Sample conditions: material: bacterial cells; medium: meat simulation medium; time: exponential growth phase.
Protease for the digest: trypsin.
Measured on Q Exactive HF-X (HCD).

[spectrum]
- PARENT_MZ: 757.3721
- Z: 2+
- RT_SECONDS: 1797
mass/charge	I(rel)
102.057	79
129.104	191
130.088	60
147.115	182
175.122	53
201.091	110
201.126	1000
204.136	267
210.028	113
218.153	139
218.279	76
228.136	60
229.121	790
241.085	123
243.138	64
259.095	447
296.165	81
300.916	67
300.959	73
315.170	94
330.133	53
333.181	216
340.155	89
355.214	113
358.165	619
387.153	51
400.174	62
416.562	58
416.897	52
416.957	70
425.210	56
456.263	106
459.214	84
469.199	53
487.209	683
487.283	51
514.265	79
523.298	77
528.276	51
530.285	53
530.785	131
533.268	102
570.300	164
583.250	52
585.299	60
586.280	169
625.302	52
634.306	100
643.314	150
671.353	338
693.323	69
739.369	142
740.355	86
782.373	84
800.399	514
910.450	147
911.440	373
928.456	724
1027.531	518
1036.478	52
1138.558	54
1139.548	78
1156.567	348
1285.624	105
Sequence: DLEEVQETNTHAK, probability 0.99
Mods: none
Elemental formula: C62H100N18O26
Theoretical neutral mass: 1512.7056 Da
Error: +15.9 ppm
Explained intensity: 77%
Neutral mass: 1512.730 Da
Stretches of unproven order: D1-L2
Assigned peaks: 102.057: imm. E | 129.104: y1-H2O | 130.088: y1-NH3 | 147.115: y1 | 201.126: a2 | 218.153: y2 | 228.136: VQ internal | 229.121: b2 | 241.085: EE-H2O internal | 243.138: LE internal | 259.095: EE internal | 340.155: b3-H2O | 355.214: y3 | 358.165: b3 | 456.263: y4 | 459.214: a4 | 469.199: b4-H2O | 487.209: b4 | 514.265: y9++ | 570.300: y5 | 586.280: b5 | 634.306: y11-H2O++ | 643.314: y11++ | 671.353: y6 | 800.399: y7 | 910.450: y8-H2O | 911.440: y8-NH3 | 928.456: y8 | 1027.531: y9 | 1138.558: y10-H2O | 1139.548: y10-NH3 | 1156.567: y10 | 1285.624: y11